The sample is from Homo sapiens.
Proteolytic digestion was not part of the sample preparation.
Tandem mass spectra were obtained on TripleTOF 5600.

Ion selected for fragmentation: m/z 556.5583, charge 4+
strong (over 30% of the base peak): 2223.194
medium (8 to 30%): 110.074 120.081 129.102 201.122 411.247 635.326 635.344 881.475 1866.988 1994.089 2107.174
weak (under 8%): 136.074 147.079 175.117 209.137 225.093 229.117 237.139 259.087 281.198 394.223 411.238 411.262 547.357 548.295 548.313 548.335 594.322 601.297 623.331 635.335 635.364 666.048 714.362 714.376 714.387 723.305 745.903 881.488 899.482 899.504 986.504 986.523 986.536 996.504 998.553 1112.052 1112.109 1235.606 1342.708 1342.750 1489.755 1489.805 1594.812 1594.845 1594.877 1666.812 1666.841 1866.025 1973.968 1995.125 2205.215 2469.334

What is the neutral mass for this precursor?
The neutral mass is 2222.204 Da, from (m/z − 1.00728) × 4.

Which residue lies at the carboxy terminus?
R = arginine.

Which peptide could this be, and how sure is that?
1. DIKSGKLSRELDFVSHHVR, probability 99%

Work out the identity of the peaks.
Imm-H 110.074
Imm-F 120.081
y1 175.117
a2 201.122
b2 229.117
y3-NH3 394.223
y3 411.247
y4 548.313
y5 635.335
y7 881.475
y8 996.504
p^2 1112.109
b12 1342.750
b13 1489.805
y13 1594.845
y16 1866.988
y17 1995.125
p 2223.194

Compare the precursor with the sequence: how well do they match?
+5.4 ppm, based on a calculated m/z of 556.5553.

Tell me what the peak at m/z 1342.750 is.
m/z 1342.750 is identified as b12, representing the first 12 residues (DIKSGKLSRELD), charge 1+.